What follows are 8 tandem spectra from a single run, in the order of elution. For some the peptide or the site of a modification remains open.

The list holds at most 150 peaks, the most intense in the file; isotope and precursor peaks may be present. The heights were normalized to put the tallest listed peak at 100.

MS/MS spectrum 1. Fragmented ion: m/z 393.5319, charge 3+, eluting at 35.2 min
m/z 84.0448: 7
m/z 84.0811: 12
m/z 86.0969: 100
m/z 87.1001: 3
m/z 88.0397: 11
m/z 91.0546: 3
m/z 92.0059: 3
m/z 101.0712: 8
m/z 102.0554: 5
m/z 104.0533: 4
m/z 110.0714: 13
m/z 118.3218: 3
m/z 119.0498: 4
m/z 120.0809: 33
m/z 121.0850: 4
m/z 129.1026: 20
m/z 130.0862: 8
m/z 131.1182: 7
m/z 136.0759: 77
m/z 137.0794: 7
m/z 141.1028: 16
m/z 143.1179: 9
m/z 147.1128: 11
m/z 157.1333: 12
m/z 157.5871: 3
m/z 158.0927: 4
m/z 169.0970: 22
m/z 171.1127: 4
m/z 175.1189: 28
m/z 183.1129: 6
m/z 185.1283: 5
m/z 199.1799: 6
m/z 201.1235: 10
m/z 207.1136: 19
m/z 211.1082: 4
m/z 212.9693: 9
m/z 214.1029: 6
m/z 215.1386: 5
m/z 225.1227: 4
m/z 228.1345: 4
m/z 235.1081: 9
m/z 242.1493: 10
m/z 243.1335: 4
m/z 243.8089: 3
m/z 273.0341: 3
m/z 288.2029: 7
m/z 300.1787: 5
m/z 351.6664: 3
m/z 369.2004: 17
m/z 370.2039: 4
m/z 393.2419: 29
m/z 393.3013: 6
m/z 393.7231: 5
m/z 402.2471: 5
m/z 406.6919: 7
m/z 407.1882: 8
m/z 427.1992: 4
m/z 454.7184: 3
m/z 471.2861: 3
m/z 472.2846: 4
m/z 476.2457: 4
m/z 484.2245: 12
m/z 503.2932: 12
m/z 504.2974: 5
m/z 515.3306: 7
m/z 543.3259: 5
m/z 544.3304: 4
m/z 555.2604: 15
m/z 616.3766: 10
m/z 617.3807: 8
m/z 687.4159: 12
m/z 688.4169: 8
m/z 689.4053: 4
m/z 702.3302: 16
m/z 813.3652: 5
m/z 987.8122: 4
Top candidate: YALQFADGHR as its M+1 isotope (0.99)
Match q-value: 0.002
Organism: Bos taurus
Neutral mass: 1177.574 Da (M+1 peak)
Stretches of unproven order: Y1-A2, L3-Q4, G8-H9
Explained peaks: 175.1189 y1 | 369.2004 y3 | 484.2245 y4 | 555.2604 y5 | 702.3302 y6 | 351.6664 y6++ | 235.1081 b2 | 476.2457 b4 | 158.0927 y1-NH3 | 813.3652 y7-NH3 | 406.6919 y7-H2O++ | 407.1882 y7-NH3++ | 207.1136 a2 | 157.1333 AL-CO internal | 185.1283 AL internal | 242.1493 LQ internal | 84.0448 immonium Q-NH3 | 86.0969 immonium L/I | 88.0397 immonium D | 101.0712 immonium Q | 110.0714 immonium H | 120.0809 immonium F | 136.0759 immonium Y | 87.1001 immonium L/I 13C | 121.0850 immonium F 13C | 137.0794 immonium Y 13C | 370.2039 y3 13C

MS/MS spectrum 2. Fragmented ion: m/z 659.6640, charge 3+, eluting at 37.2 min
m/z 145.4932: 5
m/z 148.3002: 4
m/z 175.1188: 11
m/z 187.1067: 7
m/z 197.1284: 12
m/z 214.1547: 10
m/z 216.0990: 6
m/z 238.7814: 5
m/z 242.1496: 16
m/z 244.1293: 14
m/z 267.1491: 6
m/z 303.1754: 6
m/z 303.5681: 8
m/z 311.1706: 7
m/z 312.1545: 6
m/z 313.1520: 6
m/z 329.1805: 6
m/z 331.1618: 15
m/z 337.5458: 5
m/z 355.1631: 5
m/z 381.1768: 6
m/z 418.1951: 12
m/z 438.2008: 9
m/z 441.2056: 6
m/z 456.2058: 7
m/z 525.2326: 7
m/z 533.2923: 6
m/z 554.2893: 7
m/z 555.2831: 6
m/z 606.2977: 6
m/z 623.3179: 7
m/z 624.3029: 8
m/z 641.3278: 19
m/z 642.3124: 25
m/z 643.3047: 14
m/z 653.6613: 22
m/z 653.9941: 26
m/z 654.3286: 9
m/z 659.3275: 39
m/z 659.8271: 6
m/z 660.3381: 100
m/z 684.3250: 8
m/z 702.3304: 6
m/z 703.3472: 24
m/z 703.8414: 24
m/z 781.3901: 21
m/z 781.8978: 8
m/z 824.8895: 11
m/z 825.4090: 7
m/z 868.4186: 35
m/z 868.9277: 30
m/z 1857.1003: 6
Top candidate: QLSSGVSEIQQTADRW[Oxidation]R (0.40)
Neutral mass: 1975.970 Da
Explained peaks: 175.1188 y1 | 533.2923 y3 | 267.1491 y3++ | 703.3472 y11++ | 781.3901 y13++ | 824.8895 y14++ | 868.4186 y15++ | 242.1496 b2 | 329.1805 b3 | 702.3304 y5-NH3 | 311.1706 b3-H2O | 312.1545 b3-NH3 | 456.2058 b5-NH3 | 554.2893 b6-H2O | 555.2831 b6-NH3 | 641.3278 b7-H2O | 642.3124 b7-NH3 | 214.1547 a2 | 653.6613 precursor-H2O+++ | 187.1067 VS internal | 244.1293 SGV internal | 331.1618 SSGV internal | 653.9941 precursor-H2O+++ 13C | 654.3286 precursor-H2O+++ 13C2 | 781.8978 y13++ 13C | 868.9277 y15++ 13C

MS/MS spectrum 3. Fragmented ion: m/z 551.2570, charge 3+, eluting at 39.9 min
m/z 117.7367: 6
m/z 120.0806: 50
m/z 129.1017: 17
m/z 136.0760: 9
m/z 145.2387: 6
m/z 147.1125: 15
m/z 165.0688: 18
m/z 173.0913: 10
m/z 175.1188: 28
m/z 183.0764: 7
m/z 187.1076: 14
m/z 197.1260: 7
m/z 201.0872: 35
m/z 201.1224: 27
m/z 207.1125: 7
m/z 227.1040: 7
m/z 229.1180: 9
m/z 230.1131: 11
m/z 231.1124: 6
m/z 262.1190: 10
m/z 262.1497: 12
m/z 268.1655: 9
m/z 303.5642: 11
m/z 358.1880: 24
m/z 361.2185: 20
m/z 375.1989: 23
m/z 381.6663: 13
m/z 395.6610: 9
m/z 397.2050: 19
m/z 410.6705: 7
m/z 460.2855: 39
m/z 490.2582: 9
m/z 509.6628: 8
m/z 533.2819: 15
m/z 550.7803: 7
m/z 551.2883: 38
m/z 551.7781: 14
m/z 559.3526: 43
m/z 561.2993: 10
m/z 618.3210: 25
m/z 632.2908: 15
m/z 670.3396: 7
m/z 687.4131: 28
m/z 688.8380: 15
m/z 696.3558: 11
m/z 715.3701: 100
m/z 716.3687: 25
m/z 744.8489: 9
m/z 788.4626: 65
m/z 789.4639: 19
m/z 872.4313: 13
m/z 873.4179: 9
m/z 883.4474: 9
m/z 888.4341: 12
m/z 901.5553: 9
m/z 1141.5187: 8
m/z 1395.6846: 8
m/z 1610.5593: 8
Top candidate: M[Oxidation]QIM[Dioxidation]THFPGAISDR (0.85)
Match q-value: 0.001
Organism: Bos taurus
Neutral mass: 1650.749 Da
Stretches of unproven order: M1-Q2, M4-H6, I11-D13
Explained peaks: 175.1188 y1 | 490.2582 y4 | 561.2993 y5 | 618.3210 y6 | 715.3701 y7 | 358.1880 y7++ | 632.2908 y11++ | 688.8380 y12++ | 395.6610 b6++ | 120.0806 immonium F | 716.3687 y7 13C

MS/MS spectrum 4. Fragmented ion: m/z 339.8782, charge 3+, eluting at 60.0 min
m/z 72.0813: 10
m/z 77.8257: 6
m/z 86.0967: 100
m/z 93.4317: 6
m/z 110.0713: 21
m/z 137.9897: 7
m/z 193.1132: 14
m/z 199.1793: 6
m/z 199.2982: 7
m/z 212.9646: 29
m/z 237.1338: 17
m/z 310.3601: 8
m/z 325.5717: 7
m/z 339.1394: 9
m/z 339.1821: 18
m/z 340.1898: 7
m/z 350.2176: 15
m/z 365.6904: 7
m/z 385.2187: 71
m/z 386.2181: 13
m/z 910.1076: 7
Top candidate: no reliable match
Neutral mass: 1016.613 Da

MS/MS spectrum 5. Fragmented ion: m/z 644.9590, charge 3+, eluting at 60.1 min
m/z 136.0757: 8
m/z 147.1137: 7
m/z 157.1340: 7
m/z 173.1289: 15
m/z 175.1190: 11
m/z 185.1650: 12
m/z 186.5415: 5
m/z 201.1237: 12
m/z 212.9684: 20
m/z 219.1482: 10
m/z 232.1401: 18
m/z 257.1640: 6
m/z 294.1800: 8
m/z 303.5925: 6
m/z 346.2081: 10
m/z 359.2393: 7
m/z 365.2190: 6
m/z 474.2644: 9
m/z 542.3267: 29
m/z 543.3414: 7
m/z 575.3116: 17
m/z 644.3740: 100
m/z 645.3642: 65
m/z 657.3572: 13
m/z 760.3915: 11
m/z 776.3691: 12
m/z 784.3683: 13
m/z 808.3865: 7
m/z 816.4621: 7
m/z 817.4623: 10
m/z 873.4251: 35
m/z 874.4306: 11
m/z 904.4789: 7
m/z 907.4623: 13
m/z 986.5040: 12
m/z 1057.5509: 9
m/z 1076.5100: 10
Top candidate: DGDEGSWQALSEDPVAQK as its M+1 isotope (0.90)
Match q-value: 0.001
Neutral mass: 1931.855 Da (M+1 peak)
Stretches of unproven order: D1-Q8, S11-E12, P14-V15, A16-Q17
Explained peaks: 147.1137 y1 | 346.2081 y3 | 542.3267 y5 | 657.3572 y6 | 873.4251 y8 | 986.5040 y9 | 1057.5509 y10 | 874.4306 y8 13C

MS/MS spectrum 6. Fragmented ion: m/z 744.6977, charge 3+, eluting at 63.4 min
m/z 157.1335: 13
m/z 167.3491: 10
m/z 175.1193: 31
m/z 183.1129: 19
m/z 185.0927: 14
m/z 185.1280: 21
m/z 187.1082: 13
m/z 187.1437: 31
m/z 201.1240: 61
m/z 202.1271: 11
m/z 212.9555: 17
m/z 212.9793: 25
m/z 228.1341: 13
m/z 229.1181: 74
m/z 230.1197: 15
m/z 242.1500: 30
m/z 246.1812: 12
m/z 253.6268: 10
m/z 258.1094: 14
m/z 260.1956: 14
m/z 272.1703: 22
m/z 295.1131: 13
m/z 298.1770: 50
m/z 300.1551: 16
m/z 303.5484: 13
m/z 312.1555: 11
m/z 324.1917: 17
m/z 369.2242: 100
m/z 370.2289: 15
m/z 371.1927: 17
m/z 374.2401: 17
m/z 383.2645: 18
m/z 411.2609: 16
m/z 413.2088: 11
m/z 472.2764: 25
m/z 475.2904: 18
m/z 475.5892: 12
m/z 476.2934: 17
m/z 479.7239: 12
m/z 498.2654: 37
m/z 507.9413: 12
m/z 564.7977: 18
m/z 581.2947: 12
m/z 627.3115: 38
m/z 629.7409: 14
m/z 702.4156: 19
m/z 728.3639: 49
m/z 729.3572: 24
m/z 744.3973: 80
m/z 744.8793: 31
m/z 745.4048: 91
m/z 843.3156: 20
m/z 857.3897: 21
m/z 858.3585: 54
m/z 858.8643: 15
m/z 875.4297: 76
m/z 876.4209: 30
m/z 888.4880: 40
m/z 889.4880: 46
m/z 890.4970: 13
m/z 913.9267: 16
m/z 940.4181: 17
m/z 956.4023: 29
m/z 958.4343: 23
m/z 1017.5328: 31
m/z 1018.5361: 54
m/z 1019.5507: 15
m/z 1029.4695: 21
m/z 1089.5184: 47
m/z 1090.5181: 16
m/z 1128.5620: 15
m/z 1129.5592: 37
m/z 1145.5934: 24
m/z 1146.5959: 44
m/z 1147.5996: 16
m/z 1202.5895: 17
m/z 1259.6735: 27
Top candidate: ALQSGQC[Propionamide]AGAALDVFTEEPPR as its M+1 isotope (0.99)
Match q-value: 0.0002
Organism: Bos taurus
Neutral mass: 2231.071 Da (M+1 peak)
Stretches of unproven order: A1-L2, Q3-A10, D13-V14
Explained peaks: 175.1193 y1 | 272.1703 y2 | 369.2242 y3 | 498.2654 y4 | 627.3115 y5 | 728.3639 y6 | 875.4297 y7 | 1089.5184 y9 | 1202.5895 y10 | 185.1280 b2 | 958.4343 b10 | 1029.4695 b11 | 940.4181 b10-H2O | 157.1335 a2 | 300.1551 ALD internal | 371.1927 AALD internal | 370.2289 y3 13C | 1090.5181 y9 13C

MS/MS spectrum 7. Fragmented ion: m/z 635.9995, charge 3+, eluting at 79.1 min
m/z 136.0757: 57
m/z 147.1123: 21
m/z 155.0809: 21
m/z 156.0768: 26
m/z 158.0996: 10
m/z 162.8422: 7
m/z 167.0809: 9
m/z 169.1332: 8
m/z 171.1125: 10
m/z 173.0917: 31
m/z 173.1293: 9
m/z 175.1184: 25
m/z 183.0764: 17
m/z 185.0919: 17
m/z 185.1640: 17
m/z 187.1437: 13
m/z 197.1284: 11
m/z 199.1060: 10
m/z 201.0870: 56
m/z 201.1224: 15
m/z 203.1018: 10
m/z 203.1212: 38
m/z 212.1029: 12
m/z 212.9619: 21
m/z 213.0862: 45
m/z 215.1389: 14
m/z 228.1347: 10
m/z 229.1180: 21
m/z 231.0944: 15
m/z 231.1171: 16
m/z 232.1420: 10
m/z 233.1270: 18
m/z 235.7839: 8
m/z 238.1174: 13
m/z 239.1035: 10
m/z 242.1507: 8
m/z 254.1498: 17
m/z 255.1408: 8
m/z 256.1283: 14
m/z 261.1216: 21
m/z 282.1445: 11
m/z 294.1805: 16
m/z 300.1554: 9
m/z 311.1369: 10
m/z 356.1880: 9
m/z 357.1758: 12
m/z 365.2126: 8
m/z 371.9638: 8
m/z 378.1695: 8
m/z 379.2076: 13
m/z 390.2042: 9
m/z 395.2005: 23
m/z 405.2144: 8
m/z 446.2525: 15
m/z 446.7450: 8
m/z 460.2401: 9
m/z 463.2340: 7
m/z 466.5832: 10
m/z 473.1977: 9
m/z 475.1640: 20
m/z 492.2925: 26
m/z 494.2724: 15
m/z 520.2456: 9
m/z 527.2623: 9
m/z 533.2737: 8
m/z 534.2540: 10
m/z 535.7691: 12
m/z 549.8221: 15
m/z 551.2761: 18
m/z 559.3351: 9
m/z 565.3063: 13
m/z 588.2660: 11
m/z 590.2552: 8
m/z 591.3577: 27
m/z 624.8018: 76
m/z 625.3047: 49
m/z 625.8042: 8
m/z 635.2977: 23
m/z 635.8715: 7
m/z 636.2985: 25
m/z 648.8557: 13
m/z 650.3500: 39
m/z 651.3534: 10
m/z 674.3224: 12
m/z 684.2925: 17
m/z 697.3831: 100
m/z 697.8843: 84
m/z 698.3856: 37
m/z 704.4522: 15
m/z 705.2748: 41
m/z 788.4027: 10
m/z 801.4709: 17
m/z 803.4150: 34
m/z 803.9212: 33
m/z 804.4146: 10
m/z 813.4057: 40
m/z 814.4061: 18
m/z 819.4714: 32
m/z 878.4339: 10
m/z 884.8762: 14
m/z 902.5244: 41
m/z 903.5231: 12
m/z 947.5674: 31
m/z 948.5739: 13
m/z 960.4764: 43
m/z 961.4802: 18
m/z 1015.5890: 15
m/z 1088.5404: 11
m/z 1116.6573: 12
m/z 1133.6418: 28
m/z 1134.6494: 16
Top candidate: EAVPDPYWKDIVLGFR as its M+1 isotope (0.99)
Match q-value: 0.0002
Organism: Bos taurus
Neutral mass: 1904.977 Da (M+1 peak)
Stretches of unproven order: E1-A2, P4-D5, G14-F15
Explained peaks: 175.1184 y1 | 379.2076 y3 | 492.2925 y4 | 591.3577 y5 | 704.4522 y6 | 819.4714 y7 | 947.5674 y8 | 1133.6418 y9 | 648.8557 y10++ | 697.3831 y11++ | 803.4150 y13++ | 201.0870 b2 | 300.1554 b3 | 183.0764 b2-H2O | 282.1445 b3-H2O | 173.0917 a2 | 136.0757 immonium Y | 697.8843 y11++ 13C | 698.3856 y11++ 13C2 | 803.9212 y13++ 13C | 948.5739 y8 13C | 1134.6494 y9 13C

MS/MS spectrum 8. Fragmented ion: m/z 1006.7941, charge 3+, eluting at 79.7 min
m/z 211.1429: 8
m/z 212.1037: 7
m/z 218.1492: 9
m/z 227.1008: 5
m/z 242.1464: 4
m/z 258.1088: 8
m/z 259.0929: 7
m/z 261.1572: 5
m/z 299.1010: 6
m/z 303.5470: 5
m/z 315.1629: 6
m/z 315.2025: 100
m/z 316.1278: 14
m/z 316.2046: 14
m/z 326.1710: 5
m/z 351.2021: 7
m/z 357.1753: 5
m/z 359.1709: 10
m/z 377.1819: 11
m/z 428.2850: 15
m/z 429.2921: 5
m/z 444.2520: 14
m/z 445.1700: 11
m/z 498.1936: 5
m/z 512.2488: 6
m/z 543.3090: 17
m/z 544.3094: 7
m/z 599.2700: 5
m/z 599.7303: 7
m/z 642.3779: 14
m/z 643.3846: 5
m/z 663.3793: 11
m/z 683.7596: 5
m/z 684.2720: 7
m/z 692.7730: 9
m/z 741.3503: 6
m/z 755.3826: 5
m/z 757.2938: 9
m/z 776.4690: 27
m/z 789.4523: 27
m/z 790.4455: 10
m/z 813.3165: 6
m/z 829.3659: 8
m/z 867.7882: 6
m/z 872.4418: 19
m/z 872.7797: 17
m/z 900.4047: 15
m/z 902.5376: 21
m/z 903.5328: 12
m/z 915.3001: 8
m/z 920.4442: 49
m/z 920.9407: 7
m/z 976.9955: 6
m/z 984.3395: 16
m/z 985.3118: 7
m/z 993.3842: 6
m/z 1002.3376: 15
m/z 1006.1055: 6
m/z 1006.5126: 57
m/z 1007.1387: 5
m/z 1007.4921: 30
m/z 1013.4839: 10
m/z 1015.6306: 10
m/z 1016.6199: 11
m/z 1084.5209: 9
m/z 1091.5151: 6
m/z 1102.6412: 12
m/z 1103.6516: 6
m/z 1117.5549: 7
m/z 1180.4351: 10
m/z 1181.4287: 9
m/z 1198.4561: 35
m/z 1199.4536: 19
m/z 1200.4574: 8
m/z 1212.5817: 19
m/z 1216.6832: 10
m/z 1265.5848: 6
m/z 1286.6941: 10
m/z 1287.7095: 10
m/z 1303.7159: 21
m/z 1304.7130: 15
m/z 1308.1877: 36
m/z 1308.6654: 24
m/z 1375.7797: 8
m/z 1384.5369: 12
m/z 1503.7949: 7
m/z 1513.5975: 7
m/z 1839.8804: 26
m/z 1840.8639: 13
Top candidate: ENC[Propionamide]HC[Propionamide]GESPVWEEASNSLLFVDIPAK as its M+2 isotope (0.98)
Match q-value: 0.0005
Organism: Bos taurus
Neutral mass: 3017.360 Da (M+2 peak)
Stretches of unproven order: E1-E7, P9-V10, E13-A14, A25-K26
Explained peaks: 218.1492 y2 | 315.2025 y3 | 428.2850 y4 | 543.3090 y5 | 642.3779 y6 | 789.4523 y7 | 902.5376 y8 | 1015.6306 y9 | 1102.6412 y10 | 1216.6832 y11 | 1303.7159 y12 | 1503.7949 y14 | 915.3001 b7 | 1002.3376 b8 | 1198.4561 b10 | 599.7303 b10++ | 1384.5369 b11 | 692.7730 b11++ | 1513.5975 b12 | 757.2938 b12++ | 1286.6941 y12-NH3 | 984.3395 b8-H2O | 985.3118 b8-NH3 | 1180.4351 b10-H2O | 683.7596 b11-H2O++ | 684.2720 b11-NH3++ | 813.3165 b13-NH3++ | 211.1429 IP internal | 259.0929 EE internal | 261.1572 LF internal | 315.1629 NSL internal | 316.1278 WE internal | 326.1710 DIP internal | 445.1700 WEE internal | 512.2488 PVWE internal | 316.2046 y3 13C | 429.2921 y4 13C | 544.3094 y5 13C | 643.3846 y6 13C | 903.5328 y8 13C | 1103.6516 y10 13C | 1181.4287 b10-H2O 13C | 1199.4536 b10 13C | 1200.4574 b10 13C2 | 1304.7130 y12 13C

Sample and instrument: The sample was sourced from Bos taurus. Recorded for this sample: strain: German Holstein; material: kidney cortex and medulla; medium: total mixed ration, 15% crude protein. Proteins were cut into peptides with trypsin. Acquired on Q Exactive HF.